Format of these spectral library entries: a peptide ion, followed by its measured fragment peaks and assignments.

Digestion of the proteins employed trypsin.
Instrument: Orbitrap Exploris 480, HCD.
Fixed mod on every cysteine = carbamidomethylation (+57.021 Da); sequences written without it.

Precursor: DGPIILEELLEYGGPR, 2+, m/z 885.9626
```
170.837;9
183.147;38
268.165;10 "GPI internal"
270.107;43 "b3"
281.993;9
329.193;10 "y3"
337.186;21
355.196;61 "a4"
365.185;10 "b4-H2O"
383.193;45 "b4"
386.214;11 "y4"
451.252;8
468.279;21 "a5"
496.274;18 "b5"
549.278;28 "y5"
678.317;25 "y6"
791.398;25 "y7"
898.306;9
904.486;30 "y8"
906.469;10
1033.525;35 "y9"
1162.574;58 "y10"
1163.562;37
1275.648;100 "y11"
1388.753;40 "y12"
1389.734;30
```
Reliability: very strong

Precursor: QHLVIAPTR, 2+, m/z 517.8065
```
110.071;46 "immonium H"
120.080;11
129.101;10
136.075;7
147.112;7
166.060;9
175.118;27 "y1"
215.138;9
220.118;33
221.102;27
223.154;11 "HL-CO internal"
230.076;8
243.133;7
248.113;39 "b2-H2O"
249.096;92 "b2-NH3"
251.149;26 "HL internal"
266.123;15 "b2"
280.138;7
319.706;10
356.191;19 "y3-NH3"
361.187;9
362.180;38 "b3-NH3"
373.218;15 "y3"
379.207;14 "b3"
414.211;7
427.227;8 "y4-NH3"
433.254;9
444.254;33 "y4"
446.285;17
453.777;7 "y8^2+"
460.216;9
461.248;13 "b4-NH3"
468.290;9
508.802;28 "precursor-H2O^2+"
557.338;62 "y5"
656.406;85 "y6"
769.489;100 "y7"
862.419;8
919.442;20
1032.530;10
```
Reliability: very strong